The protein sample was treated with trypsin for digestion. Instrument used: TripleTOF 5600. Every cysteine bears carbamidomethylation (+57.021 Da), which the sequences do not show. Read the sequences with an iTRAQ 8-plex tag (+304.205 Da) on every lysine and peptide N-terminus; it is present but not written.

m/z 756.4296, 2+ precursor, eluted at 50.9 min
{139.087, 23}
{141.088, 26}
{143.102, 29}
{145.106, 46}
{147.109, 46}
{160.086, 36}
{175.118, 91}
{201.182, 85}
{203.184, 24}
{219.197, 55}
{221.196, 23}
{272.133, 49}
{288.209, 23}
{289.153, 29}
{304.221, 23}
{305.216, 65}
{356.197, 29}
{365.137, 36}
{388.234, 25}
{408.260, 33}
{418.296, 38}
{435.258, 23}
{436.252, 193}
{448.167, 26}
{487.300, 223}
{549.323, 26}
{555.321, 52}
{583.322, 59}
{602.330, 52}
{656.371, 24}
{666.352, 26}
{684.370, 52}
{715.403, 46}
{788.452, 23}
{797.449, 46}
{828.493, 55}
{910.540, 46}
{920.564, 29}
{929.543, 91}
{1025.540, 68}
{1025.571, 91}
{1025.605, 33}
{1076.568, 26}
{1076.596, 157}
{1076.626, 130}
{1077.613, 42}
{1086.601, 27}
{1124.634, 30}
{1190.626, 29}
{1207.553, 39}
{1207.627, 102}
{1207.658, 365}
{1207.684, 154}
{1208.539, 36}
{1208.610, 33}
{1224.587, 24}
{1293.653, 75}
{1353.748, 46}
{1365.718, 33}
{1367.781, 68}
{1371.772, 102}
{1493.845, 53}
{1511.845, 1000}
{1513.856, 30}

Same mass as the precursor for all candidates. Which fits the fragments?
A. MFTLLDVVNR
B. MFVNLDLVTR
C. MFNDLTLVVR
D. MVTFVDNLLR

Answer: A

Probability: 99%
Explained peaks: 487.300 is y4, 436.252 is b1, 1076.596 is y9, 175.118 is y1, 929.543 is y8, 1025.571 is b6, 305.216 is whole tag, 583.322 is b2, 828.493 is y7, 555.321 is a2, 602.330 is y5, 684.370 is b3, 272.133 is y2-NH3, 910.540 is b5, 715.403 is y6, 797.449 is b4, 408.260 is a1, 1124.634 is b7, 666.352 is b3-H2O, 388.234 is y3, 656.371 is a3